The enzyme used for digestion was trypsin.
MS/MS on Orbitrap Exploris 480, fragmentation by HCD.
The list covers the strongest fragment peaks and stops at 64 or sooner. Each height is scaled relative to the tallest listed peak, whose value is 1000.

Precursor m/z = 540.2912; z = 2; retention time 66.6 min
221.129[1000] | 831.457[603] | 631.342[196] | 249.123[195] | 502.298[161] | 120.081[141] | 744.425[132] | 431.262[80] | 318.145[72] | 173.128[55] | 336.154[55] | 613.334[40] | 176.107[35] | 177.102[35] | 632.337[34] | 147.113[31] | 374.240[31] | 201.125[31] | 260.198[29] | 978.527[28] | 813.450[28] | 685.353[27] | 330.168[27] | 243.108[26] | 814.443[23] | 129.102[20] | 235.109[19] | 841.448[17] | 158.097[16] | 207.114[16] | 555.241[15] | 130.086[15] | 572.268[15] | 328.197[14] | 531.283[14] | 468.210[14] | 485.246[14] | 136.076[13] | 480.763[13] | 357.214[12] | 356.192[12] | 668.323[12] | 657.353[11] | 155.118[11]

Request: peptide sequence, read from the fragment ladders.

A precursor at m/z 540.2912 with charge 2+ means a neutral mass of 1078.568 Da.

y series read C-terminus first; origin at water plus a proton (19.018):
y1 147.113: +128.095 = K
y2 260.198: +113.085 = L/I
y3 374.240: +114.042 = N
y4 431.262: +57.022 = G
y5 502.298: +71.036 = A
y6 631.342: +129.044 = E
y7 744.425: +113.083 = L/I
y8 831.457: +87.032 = S
y9 978.527: +147.070 = F
Whole peptide (MH+) minus the last y ion: 101.05 = T

b ions read from the N-terminal end; the starting point is a proton (1.007):
b2 249.123: +248.116 = tentatively F + T, order unknown
b3 336.154: +87.031 = S

We match the spectrum to TFSLEAGNLK, calculated mass 1078.566 Da. Telling L from I takes more than these masses.

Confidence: 99%
Matched peaks: 120.081 imm F; 129.102 y1-18; 130.086 y1-17; 147.113 y1; 173.128 internal SL-28; 201.125 internal SL; 207.114 internal FS-28; 221.129 a2; 235.109 internal FS; 243.108 internal AGN; 249.123 b2; 260.198 y2; 318.145 b3-18; 330.168 internal SLE; 336.154 b3; 356.192 internal AGNL; 357.214 y3-17; 374.240 y3; 431.262 y4; 480.763 y9-18(2+); 502.298 y5; 531.283 precursor-18(2+); 613.334 y6-18; 631.342 y6; 744.425 y7; 813.450 y8-18; 831.457 y8; 978.527 y9